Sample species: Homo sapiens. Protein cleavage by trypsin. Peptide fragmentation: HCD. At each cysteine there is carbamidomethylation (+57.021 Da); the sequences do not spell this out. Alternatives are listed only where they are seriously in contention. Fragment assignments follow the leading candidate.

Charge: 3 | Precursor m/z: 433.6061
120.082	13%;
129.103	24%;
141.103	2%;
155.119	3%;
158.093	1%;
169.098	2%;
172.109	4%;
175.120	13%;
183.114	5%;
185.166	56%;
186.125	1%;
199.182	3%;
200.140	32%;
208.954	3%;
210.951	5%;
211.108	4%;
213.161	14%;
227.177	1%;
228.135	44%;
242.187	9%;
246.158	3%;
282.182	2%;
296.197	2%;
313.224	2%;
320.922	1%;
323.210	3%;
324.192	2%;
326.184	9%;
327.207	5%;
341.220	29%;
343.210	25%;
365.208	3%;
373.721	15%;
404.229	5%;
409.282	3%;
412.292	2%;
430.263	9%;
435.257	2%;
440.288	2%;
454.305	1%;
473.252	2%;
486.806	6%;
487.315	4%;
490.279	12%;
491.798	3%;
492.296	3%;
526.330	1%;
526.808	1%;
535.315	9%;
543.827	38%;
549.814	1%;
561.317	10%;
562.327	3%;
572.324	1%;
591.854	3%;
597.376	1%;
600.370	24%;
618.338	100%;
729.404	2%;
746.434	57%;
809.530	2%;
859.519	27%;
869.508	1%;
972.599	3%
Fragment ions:
175.120 y1
246.158 y2
343.210 y3
172.109 y3(2+)
490.279 y4
561.317 y5
618.338 y6
746.434 y7
373.721 y7(2+)
859.519 y8
430.263 y8(2+)
972.599 y9
486.806 y9(2+)
543.827 y10(2+)
600.370 y11(2+)
213.161 b2
327.207 b3
440.288 b4
809.530 b8
158.093 y1-NH3
326.184 y3-NH3
473.252 y4-NH3
729.404 y7-NH3
365.208 y7-NH3(2+)
535.315 y10-NH3(2+)
591.854 y11-NH3(2+)
185.166 a2
412.292 a4
141.103 int(PA-CO)
169.098 int(PA)
186.125 int(KG)
199.182 int(LL-CO)
200.140 int(LN-CO)
227.177 int(LL)
228.135 int(LN)
242.187 int(LK)
341.220 int(LNL)
404.229 int(KGAF)
454.305 int(LNLL)
120.082 imm(F)
Call: VLNLLKGAFPAR
Confidence: near certain
Not ruled out: none
Modified residues: none; Calculated mass: 1297.7870 Da; Mass error: +7.2 ppm; Cleavages seen: 11 of 11; Source protein: Tyrosine-protein phosphatase non-receptor type 9 (PTPN9, P43378); Precursor neutral mass: 1297.796 Da; Order taken from the database: none